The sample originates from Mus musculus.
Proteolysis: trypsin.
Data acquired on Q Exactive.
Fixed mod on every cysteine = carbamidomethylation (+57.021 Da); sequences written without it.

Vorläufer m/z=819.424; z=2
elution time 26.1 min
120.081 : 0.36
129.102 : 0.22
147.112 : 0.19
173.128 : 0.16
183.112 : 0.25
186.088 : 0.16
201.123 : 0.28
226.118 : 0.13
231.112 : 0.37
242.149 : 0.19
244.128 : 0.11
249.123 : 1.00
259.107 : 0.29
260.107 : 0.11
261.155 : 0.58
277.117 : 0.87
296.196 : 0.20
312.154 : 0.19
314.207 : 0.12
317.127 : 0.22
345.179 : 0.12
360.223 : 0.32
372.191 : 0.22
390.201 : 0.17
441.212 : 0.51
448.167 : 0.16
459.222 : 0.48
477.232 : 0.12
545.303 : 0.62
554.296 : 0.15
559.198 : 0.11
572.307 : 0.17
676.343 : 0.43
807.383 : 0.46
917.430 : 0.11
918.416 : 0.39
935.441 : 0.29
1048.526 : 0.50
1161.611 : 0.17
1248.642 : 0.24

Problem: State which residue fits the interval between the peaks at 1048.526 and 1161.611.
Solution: Delta = 113.085; match: leucine or isoleucine (L/I) (residue mass 113.084).

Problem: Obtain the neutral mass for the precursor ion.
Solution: 1636.833 Da, which is the difference m/z − 1.00728 multiplied by 2.

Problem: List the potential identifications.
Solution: EFLSLLQMMGQVNK
Match confidence: near certain

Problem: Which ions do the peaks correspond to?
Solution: 120.081 immonium F; 129.102 y1-H2O; 147.112 y1; 173.128 internal LS-CO; 183.112 internal LS-H2O; 186.088 internal GQ; 201.123 internal LS; 242.149 internal LQ; 244.128 y2-NH3; 249.123 a2; 259.107 b2-H2O; 260.107 internal QM; 261.155 y2; 277.117 b2; 296.196 internal LSL-H2O; 314.207 internal LSL; 317.127 internal MGQ; 360.223 y3; 372.191 b3-H2O; 390.201 b3; 448.167 internal QMMG; 459.222 b4-H2O; 477.232 b4; 545.303 y5; 572.307 b5-H2O; 676.343 y6; 807.383 y7; 918.416 y8-NH3; 935.441 y8; 1048.526 y9; 1161.611 y10; 1248.642 y11

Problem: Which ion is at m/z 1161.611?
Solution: What appears at m/z 1161.611 is y10, namely the last 10 residues (LLQMMGQVNK), charge 1+.

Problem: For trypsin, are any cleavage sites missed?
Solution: Zero missed sites.

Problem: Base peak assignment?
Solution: The peak at m/z 249.123 is the ion a2, which here means the first 2 residues (EF), charge 1+, minus CO.

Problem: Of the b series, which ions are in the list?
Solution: b2, b3 and b4.